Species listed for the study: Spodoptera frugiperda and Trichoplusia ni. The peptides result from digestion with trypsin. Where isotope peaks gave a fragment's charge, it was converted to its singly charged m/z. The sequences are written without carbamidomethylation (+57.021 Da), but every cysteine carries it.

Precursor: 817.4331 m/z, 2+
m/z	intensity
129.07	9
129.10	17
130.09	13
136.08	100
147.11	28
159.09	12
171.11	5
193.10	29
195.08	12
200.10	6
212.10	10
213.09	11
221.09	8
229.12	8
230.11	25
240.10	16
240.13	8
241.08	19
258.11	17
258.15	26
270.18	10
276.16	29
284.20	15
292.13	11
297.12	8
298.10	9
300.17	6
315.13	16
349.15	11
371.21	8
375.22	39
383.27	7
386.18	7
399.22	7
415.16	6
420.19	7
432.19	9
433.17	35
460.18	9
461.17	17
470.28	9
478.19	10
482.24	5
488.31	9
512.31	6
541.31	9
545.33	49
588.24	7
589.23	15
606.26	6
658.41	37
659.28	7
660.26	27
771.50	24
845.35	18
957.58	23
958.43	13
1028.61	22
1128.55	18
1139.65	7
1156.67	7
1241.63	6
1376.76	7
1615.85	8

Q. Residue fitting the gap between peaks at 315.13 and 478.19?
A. A gap of 163.06 fits tyrosine (Y), residue mass 163.06.

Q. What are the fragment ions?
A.
129.10: y1-H2O
130.09: y1-NH3
136.08: imm. Y
147.11: y1
159.09: imm. W
171.11: int IG
193.10: int GY-CO
200.10: int QA
221.09: int GY
229.12: int VE
230.11: a2
240.10: b2-H2O
241.08: b2-NH3
258.11: b2
258.15: y2-H2O
270.18: int GIV
276.16: y2
284.20: int IIG
292.13: int YQ
297.12: b3-H2O
298.10: b3-NH3
300.17: int WI
315.13: b3
349.15: int GYQ
371.21: int AWI
375.22: y3
383.27: int IGIV
386.18: int QAW
399.22: int GIVE
420.19: int GYQA
460.18: b4-H2O
461.17: b4-NH3
470.28: int WIIG
478.19: b4
488.31: y4
545.33: y5
588.24: b5-H2O
589.23: b5-NH3
658.41: y6
659.28: b6-H2O
660.26: b6-NH3
771.50: y7
845.35: b7-H2O
957.58: y8
1028.61: y9
1128.55: b10-H2O
1139.65: y10-NH3
1156.67: y10
1241.63: b11-H2O
1376.76: y12

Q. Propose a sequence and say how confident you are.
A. QEGYQAWIIGIVEK [near certain, 99%]

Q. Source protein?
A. Inactive selenide, water dikinase-like protein (LOC118266429, A0A2H1V151, Spodoptera frugiperda), residues 368 to 381 (other genes whose proteins hold it: 1).